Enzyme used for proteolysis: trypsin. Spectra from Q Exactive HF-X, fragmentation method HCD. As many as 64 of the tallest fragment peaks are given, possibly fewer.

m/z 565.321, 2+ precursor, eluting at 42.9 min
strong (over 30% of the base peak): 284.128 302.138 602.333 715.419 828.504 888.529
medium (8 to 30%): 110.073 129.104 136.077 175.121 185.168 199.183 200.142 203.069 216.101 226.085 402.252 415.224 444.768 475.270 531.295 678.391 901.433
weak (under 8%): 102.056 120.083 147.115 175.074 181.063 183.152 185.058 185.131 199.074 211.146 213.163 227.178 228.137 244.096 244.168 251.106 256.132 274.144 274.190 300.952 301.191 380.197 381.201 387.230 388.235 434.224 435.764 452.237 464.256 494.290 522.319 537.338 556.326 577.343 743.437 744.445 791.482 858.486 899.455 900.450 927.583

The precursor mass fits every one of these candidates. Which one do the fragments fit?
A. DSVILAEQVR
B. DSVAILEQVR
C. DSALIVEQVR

Best fit: A
The b and y ions that match come to 10 for A, 7 for B and 6 for C.

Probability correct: 99%
Explained peaks: 102.056 is imm. E, 175.074 is a2, 175.121 is y1, 185.058 is b2-H2O, 185.131 is int. LA, 185.168 is int. VI-CO, 199.183 is int. IL-CO, 200.142 is int. QV-CO, 203.069 is b2, 213.163 is int. VI, 227.178 is int. IL, 228.137 is int. QV, 274.144 is a3, 274.190 is y2, 284.128 is b3-H2O, 302.138 is b3, 387.230 is a4, 402.252 is y3, 415.224 is b4, 531.295 is y4, 602.333 is y5, 715.419 is y6, 828.504 is y7